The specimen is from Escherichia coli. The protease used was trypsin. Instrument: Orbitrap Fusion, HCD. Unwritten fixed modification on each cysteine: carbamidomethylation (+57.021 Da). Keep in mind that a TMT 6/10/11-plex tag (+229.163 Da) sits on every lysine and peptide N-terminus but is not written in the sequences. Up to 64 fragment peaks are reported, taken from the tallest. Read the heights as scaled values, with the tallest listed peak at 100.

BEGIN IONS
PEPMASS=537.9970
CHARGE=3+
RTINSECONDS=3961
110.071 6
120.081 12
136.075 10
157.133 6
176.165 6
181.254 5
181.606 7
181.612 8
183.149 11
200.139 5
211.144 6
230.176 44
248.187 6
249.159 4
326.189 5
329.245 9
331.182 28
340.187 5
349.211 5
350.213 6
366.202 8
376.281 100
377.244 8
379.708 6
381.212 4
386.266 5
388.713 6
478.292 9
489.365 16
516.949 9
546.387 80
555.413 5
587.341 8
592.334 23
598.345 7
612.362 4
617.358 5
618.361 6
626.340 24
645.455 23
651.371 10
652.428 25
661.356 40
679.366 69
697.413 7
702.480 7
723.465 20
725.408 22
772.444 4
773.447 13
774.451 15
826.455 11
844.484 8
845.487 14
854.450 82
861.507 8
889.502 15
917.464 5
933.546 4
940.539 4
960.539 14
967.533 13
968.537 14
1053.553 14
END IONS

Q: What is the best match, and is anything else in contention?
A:
* FTNSPLAIYK	0.90

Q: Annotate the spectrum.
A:
* 120.081 = Imm-F
* 136.075 = Imm-Y
* 376.281 = y1+
* 377.244 = b1+
* 478.292 = b2+
* 592.334 = b3+
* 618.361 = y9++
* 651.371 = a4+
* 652.428 = y3+
* 661.356 = b4-H2O+
* 679.366 = b4+
* 723.465 = y4+
* 861.507 = a6+
* 889.502 = b6+
* 960.539 = b7+